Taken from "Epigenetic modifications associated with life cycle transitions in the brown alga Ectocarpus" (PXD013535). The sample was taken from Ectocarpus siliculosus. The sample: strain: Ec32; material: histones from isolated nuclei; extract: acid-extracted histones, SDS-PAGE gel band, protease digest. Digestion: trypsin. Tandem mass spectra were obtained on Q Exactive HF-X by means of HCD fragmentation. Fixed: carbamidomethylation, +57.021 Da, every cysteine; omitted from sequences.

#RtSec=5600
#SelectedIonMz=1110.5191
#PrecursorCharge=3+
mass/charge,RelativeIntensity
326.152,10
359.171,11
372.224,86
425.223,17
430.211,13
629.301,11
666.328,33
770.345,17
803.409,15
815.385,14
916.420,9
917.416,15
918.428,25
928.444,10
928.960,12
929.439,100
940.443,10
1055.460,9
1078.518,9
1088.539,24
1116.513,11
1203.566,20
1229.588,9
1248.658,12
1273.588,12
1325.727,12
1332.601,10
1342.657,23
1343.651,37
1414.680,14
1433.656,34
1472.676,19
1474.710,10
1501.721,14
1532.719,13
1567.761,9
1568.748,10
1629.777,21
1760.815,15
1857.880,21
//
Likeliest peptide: AQPFNAWTAELNEPPMVTEDGIDTSGWPQK (prob. 0.99)
Precursor error: +0.2 ppm; Share of listed intensity explained: 70%; Cleavages seen: 17 of 29; Protein: ATP synthase subunit gamma, mitochondrial (Esi_0063_0125, D7G5C6); Species: Ectocarpus siliculosus; Stretches of unproven order: Q2-A6, A9-E10, P15-M16, G21-I22, T24-W27, P28-K30
Interpreted peaks:
- 326.152: internal PPM
- 359.171: internal PFN
- 372.224: y3
- 425.223: internal PPMV
- 430.211: internal PFNA
- 629.301: b6
- 803.409: y7
- 815.385: b7
- 916.420: b8
- 918.428: y8
- 929.439: y17 2+
- 1088.539: y10
- 1116.513: b10
- 1203.566: y11
- 1229.588: b11
- 1332.601: y12
- 1343.651: b12
- 1433.656: y13
- 1472.676: b13
- 1532.719: y14
- 1629.777: y29 2+
- 1760.815: y16
- 1857.880: y17